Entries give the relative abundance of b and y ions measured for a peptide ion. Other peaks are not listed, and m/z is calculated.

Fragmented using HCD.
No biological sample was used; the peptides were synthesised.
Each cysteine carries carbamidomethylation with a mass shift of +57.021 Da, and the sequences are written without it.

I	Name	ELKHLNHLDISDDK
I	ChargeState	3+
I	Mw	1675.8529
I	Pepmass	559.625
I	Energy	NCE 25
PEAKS
147.1128  29 <y1>,
262.1397  94 <y2>,
471.7300  7 <y8++>,
493.2825  25 <b8++>,
577.2828  7 <y5>,
653.8229  47 <y11++>,
692.3098  47 <y6>,
708.3675  100 <b12++>,
717.8704  19 <y12++>,
765.8810  10 <b13++>,
805.3938  23 <y7>

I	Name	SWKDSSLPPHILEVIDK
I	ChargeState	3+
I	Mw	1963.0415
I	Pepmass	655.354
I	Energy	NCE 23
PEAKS
147.1128  27 <y1>,
262.1397  7 <y2>,
274.1186  33 <b2>,
451.2243  7 <b8++>,
483.7846  8 <y8++>,
517.2405  8 <b4>,
568.2802  31 <b10++>,
580.8373  100 <y10++>,
624.8222  9 <b11++>,
716.4189  9 <y6>,
724.4114  13 <y13++>,
781.9249  75 <y14++>,
804.3887  47 <b7>,
829.5029  22 <y7>,
845.9724  74 <y15++>,
909.4753  11 <b16++>,
1063.6146  22 <y9>,
1160.6674  8 <y10>

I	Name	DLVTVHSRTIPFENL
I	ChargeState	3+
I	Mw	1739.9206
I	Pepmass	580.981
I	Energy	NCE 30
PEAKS
132.1019  100 <y1>,
229.1183  84 <b2>,
246.1448  24 <y2>,
328.1867  17 <b3>,
505.2749  35 <b9++>,
561.8170  82 <b10++>,
610.3433  32 <b11++>,
665.3617  14 <b6>,
683.8775  44 <b12++>,
748.3988  70 <b13++>,
756.9121  16 <y13++>,
805.4203  43 <b14++>,
1122.6266  61 <b10>

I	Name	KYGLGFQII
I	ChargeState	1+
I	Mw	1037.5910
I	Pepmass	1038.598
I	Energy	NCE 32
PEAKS
132.1019  7 <y1>,
349.1870  6 <b3>,
462.2711  28 <b4>,
519.2925  19 <b5>,
666.3610  76 <b6>,
690.4185  6 <y6>,
747.4399  11 <y7>,
794.4196  87 <b7>,
907.5036  100 <b8>,
910.5033  14 <y8>

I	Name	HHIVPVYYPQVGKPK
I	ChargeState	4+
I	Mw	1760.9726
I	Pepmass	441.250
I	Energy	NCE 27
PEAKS
147.1128  30 <y1>,
194.6082  6 <b3++>,
244.1424  19 <b4++>,
244.1656  27 <y2>,
275.1251  50 <b2>,
292.6688  20 <b5++>,
377.2345  68 <y7++>,
388.2092  100 <b3>,
425.9081  64 <y11+++>,
429.2820  40 <y4>,
458.7662  19 <y8++>,
487.2776  92 <b4>,
505.2664  7 <b8++>,
528.3504  29 <y5>,
540.2979  37 <y9++>,
589.8320  13 <y10++>,
638.3585  66 <y11++>,
683.3987  14 <b6>,
753.4617  47 <y7>,
846.4621  12 <b7>,
916.5251  8 <y8>,
1079.5884  13 <y9>

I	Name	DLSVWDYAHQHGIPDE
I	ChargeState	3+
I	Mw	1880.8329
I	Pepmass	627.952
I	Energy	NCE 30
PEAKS
148.0604  9 <y1>,
229.1183  24 <b2>,
263.0874  8 <y2>,
316.1503  8 <b3>,
360.1401  100 <y3>,
415.2187  1 <b4>,
473.2242  2 <y4>,
530.2457  8 <y5>,
583.7649  1 <y10++>,
641.2784  1 <y11++>,
667.3046  2 <y6>,
705.3153  4 <b12++>,
734.3180  11 <y12++>,
783.8522  3 <y13++>,
827.3682  15 <y14++>,
932.4221  3 <y8>,
1003.4592  3 <y9>,
1166.5225  2 <y10>,
1281.5494  3 <y11>,
1467.6288  2 <y12>

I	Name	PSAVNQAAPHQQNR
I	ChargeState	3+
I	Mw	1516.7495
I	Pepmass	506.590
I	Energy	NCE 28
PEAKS
175.1190  22 <y1>,
185.0921  28 <b2>,
256.1292  15 <b3>,
355.1976  9 <b4>,
390.1990  43 <y6++>,
525.2654  24 <y9++>,
582.2869  51 <y10++>,
597.2991  14 <b6>,
631.8210  37 <y11++>,
667.3396  74 <y12++>,
668.3362  19 <b7>,
682.3380  15 <y5>,
710.8557  100 <y13++>,
779.3907  71 <y6>,
850.4278  18 <y7>,
921.4650  15 <y8>

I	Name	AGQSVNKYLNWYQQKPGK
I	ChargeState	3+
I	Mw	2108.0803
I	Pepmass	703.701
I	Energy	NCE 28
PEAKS
129.0659  16 <b2>,
147.1128  8 <y1>,
204.1343  9 <y2>,
257.1244  26 <b3>,
301.1870  84 <y3>,
343.2032  5 <y6++>,
344.1565  10 <b4>,
424.7349  20 <y7++>,
429.2820  23 <y4>,
443.2249  6 <b5>,
481.2587  3 <b9++>,
517.7745  25 <y8++>,
538.2802  11 <b10++>,
557.2678  3 <b6>,
557.3406  28 <y5>,
574.7960  18 <y9++>,
631.3198  22 <b11++>,
685.3992  62 <y6>,
712.8515  10 <b12++>,
712.8697  10 <y11++>,
776.9172  10 <y12++>,
833.9387  44 <y13++>,
840.9101  4 <b14++>,
848.4625  100 <y7>,
883.4728  26 <y14++>,
926.9888  78 <y15++>,
953.4839  2 <b16++>,
961.5101  31 <b9>,
981.9947  3 <b17++>,
991.0181  9 <y16++>,
1019.5289  6 <y17++>,
1034.5417  27 <y8>,
1075.5531  56 <b10>,
1148.5847  25 <y9>,
1261.6324  19 <b11>,
1424.6957  10 <b12>,
1424.7321  10 <y11>,
1552.7543  7 <b13>

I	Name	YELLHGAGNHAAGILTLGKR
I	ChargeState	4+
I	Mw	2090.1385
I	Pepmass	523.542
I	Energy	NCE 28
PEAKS
175.1190  12 <y1>,
180.6213  3 <y3++>,
237.1634  8 <y4++>,
287.6872  10 <y5++>,
293.1132  46 <b2>,
303.2139  4 <y2>,
344.2292  7 <y6++>,
360.2354  38 <y3>,
364.8456  4 <b10+++>,
379.5681  8 <y11+++>,
406.1973  20 <b3>,
429.2820  4 <y8++>,
431.2108  8 <b13+++>,
464.8005  18 <y9++>,
473.3195  24 <y4>,
479.2758  21 <y15+++>,
500.3191  14 <y10++>,
519.2813  100 <b4>,
524.9621  82 <y16+++>,
540.2827  9 <b16+++>,
546.7647  14 <b10++>,
562.6568  40 <y17+++>,
574.3671  32 <y5>,
582.2833  16 <b11++>,
600.3515  97 <y18+++>,
643.3657  39 <y19+++>,
646.3126  31 <b13++>,
656.3402  9 <b5>,
687.4512  11 <y6>,
702.8546  45 <b14++>,
718.4100  21 <y15++>,
759.3966  20 <b15++>,
786.9395  8 <y16++>,
809.9205  12 <b16++>,
928.5938  7 <y9>,
955.4632  5 <b9>

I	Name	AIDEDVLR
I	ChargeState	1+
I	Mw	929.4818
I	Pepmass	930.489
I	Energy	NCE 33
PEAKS
175.1190  62 <y1>,
185.1284  9 <b2>,
288.2030  14 <y2>,
300.1554  17 <b3>,
387.2714  93 <y3>,
429.1980  6 <b4>,
502.2984  29 <y4>,
544.2249  40 <b5>,
631.3409  100 <y5>,
643.2933  15 <b6>,
746.3679  6 <y6>,
756.3774  1 <b7>,
859.4520  2 <y7>

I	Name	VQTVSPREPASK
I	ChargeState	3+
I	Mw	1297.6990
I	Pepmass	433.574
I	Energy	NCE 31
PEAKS
147.1128  21 <y1>,
228.1343  31 <b2>,
234.1448  35 <y2>,
305.1819  3 <y3>,
329.1819  5 <b3>,
392.7192  20 <y7++>,
402.2347  22 <y4>,
436.2352  52 <y8++>,
485.7694  24 <y9++>,
531.2773  1 <y5>,
536.2933  100 <y10++>,
576.8040  1 <b11++>,
600.3226  21 <y11++>,
687.3784  3 <y6>,
784.4312  39 <y7>,
871.4632  85 <y8>,
897.4789  5 <b8>,
970.5316  16 <y9>,
1071.5793  4 <y10>

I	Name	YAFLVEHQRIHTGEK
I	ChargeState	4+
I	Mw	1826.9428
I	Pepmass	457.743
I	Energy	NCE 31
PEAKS
147.1128  7 <y1>,
235.1077  16 <b2>,
276.1554  1 <y2>,
333.1768  6 <y3>,
369.2002  3 <y9+++>,
382.1761  1 <b3>,
412.2144  1 <y10+++>,
420.7379  1 <y7++>,
434.2245  11 <y4>,
445.2372  10 <y11+++>,
482.9319  23 <y12+++>,
484.7672  7 <y8++>,
531.9547  23 <y13+++>,
553.2967  27 <y9++>,
555.6337  8 <y14+++>,
571.2834  5 <y5>,
617.8180  43 <y10++>,
667.3522  100 <y11++>,
684.3675  1 <y6>,
723.8942  68 <y12++>,
797.4285  6 <y13++>,
840.4686  2 <y7>,
968.5272  4 <y8>,
1105.5861  1 <y9>

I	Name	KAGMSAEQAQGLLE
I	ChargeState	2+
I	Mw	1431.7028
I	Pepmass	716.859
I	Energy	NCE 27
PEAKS
148.0604  36 <y1>,
200.1394  2 <b2>,
261.1445  100 <y2>,
374.2286  3 <y3>,
388.2013  5 <b4>,
402.1895  2 <b8++>,
431.2500  7 <y4>,
437.7080  5 <b9++>,
475.2333  5 <b5>,
501.7373  8 <b10++>,
530.2480  63 <b11++>,
546.2704  8 <b6>,
559.3086  6 <y5>,
586.7900  33 <b12++>,
630.3457  6 <y6>,
643.3321  21 <b13++>,
675.3130  10 <b7>,
758.4043  2 <y7>,
803.3716  15 <b8>,
874.4088  19 <b9>,
958.4840  2 <y9>,
1002.4673  26 <b10>,
1045.5160  2 <y10>,
1059.4888  50 <b11>,
1172.5729  75 <b12>,
1285.6569  4 <b13>

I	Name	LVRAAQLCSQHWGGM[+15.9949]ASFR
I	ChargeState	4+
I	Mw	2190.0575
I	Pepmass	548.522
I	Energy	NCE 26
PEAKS
175.1190  5 <y1>,
213.1598  27 <b2>,
240.6319  1 <y4++>,
256.1712  4 <b5++>,
314.1496  5 <y5++>,
320.2005  39 <b6++>,
322.1874  6 <y2>,
342.6603  2 <y6++>,
369.2609  3 <b3>,
376.7425  18 <b7++>,
409.2194  16 <y3>,
422.2242  1 <b11+++>,
427.1927  1 <y11+++>,
440.2980  1 <b4>,
456.7578  6 <b8++>,
464.2107  6 <y8++>,
480.2565  25 <y4>,
480.5363  15 <y12+++>,
484.2506  1 <b12+++>,
500.2738  1 <b9++>,
511.3351  18 <b5>,
518.2310  12 <y13+++>,
522.2649  6 <b14+++>,
571.2767  3 <b15+++>,
596.7695  5 <y10++>,
623.9664  2 <b17+++>,
627.2919  2 <y5>,
632.8326  4 <b11++>,
639.3937  79 <b6>,
640.2855  81 <y11++>,
660.3090  22 <y17+++>,
684.3134  4 <y6>,
720.3008  100 <y12++>,
741.3348  13 <y7>,
752.4777  25 <b7>,
754.3830  3 <b13++>,
776.8428  39 <y13++>,
782.8937  18 <b14++>,
856.4114  3 <b15++>,
927.4141  7 <y8>,
1064.4730  3 <y9>